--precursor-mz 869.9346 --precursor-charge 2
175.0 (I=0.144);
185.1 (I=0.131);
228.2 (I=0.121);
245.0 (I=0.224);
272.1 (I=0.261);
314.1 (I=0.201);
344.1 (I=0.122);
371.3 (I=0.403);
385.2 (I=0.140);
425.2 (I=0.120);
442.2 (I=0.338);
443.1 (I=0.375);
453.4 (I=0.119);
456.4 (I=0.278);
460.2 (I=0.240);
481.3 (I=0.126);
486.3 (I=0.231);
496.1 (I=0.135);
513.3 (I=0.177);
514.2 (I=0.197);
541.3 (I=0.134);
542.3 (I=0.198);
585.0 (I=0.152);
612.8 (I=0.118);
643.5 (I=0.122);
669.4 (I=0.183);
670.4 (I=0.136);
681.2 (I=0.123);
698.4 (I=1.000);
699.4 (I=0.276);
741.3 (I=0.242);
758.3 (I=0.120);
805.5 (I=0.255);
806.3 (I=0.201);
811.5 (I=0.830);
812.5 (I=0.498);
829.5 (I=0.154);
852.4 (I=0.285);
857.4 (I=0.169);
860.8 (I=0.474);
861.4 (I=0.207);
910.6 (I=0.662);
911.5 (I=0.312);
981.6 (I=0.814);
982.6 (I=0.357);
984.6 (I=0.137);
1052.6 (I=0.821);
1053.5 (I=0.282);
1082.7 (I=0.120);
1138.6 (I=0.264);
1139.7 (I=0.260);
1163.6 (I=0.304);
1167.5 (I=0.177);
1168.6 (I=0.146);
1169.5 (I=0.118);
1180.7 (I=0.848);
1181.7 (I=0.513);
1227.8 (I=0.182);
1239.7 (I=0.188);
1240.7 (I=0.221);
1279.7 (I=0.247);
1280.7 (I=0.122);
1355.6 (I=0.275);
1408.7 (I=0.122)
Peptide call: QSDEVQAAVLPDDVPR
Certainty: firm
Modifications: none
Chemical formula: C73H119N21O28
Theoretical neutral mass: 1737.8533 Da
Mass error: +0.7 ppm
Bond coverage: 13 of 15
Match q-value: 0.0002
Stretches of unproven order: Q1-D3
Peak assignments: y1+ = 175.0, y2+ = 272.1, b3-NH3+ = 314.1, y3+ = 371.3, b4-H2O+ = 442.2, b4-NH3+ = 443.1, b4+ = 460.2, y4+ = 486.3, b5-H2O+ = 541.3, b5-NH3+ = 542.3, b6-H2O+ = 669.4, y6+ = 698.4, y6+ M+1 = 699.4, b7-NH3+ = 741.3, b7+ = 758.3, y7+ = 811.5, y7+ M+1 = 812.5, b8+ = 829.5, precursor-H2O++ = 860.8, y8+ = 910.6, y8+ M+1 = 911.5, y9+ = 981.6, y9+ M+1 = 982.6, y10+ = 1052.6, y10+ M+1 = 1053.5, b11+ = 1138.6, y11-NH3+ = 1163.6, y11+ = 1180.7, y11+ M+1 = 1181.7, y12+ = 1279.7, y12+ M+1 = 1280.7, y13+ = 1408.7

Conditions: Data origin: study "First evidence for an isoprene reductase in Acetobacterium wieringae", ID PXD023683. The sample: organism: enrichment culture (Acetobacterium wieringae and Comamonas sp.); material: cells; medium: H2/bicarbonate minimal medium; treatment: no isoprene; time: 10 days. Enzyme used for proteolysis: trypsin. Instrument: Orbitrap Fusion Lumos; fragmentation: HCD. MS2 resolution: low (0.5 m/z tolerance).